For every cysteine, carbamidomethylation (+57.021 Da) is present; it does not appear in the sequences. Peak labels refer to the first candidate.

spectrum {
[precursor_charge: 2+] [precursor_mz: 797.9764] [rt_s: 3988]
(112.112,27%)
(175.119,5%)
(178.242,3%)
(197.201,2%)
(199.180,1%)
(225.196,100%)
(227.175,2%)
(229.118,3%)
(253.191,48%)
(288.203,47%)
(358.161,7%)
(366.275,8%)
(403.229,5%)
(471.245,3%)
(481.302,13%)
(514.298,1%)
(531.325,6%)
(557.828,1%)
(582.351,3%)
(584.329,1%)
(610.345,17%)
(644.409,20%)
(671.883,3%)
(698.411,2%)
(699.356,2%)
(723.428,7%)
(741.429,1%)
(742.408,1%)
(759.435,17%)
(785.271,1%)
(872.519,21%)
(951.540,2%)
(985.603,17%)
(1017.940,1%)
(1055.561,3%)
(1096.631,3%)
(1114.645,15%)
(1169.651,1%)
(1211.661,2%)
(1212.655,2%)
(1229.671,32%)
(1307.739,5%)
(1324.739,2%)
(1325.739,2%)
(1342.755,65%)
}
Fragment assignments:
  175.12 y1 +R
  288.20 y2 +L
  403.23 y3 +D
  531.33 y4 +K
  644.41 y5 +I
  759.44 y6 +D
  872.52 y7 +L
  985.60 y8 +L
  1114.65 y9 +E
  557.83 y9^2
  1229.67 y10 +D
  1342.76 y11 +L
  671.88 y11^2
  253.19 b2 +(+26)-LI
  366.28 b3 +L
  481.30 b4 +D
  610.35 b5 +E
  723.43 b6 +L
  951.54 b8 +LD
  1307.74 b11 +IKD
  514.30 y4-NH3
  741.43 y6-H2O
  742.41 y6-NH3
  1096.63 y9-H2O
  1211.66 y10-H2O
  1212.66 y10-NH3
  1324.74 y11-H2O
  1325.74 y11-NH3
  112.11 a1
  225.20 a2
  582.35 a5
  199.18 int(IL-CO)
  227.18 int(IL)
  229.12 int(LD)
  358.16 int(LDE)
  471.25 int(ILDE)
Proposed sequence: (+26)-LILDELLDIKDLR
Reliability: favoured
Precursor neutral mass: 1593.938 Da

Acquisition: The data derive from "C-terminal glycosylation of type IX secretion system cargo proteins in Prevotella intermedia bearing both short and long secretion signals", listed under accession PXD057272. The sample was sourced from Prevotella intermedia ATCC 25611 = DSM 20706. Conditions of this sample: strain: ATCC 25611; medium: brain-heart infusion and tryptic soy broth with hemin, vitamin K and cysteine; time: 24 h growth. The digest was prepared with trypsin. The instrument in this experiment was Orbitrap Fusion Lumos.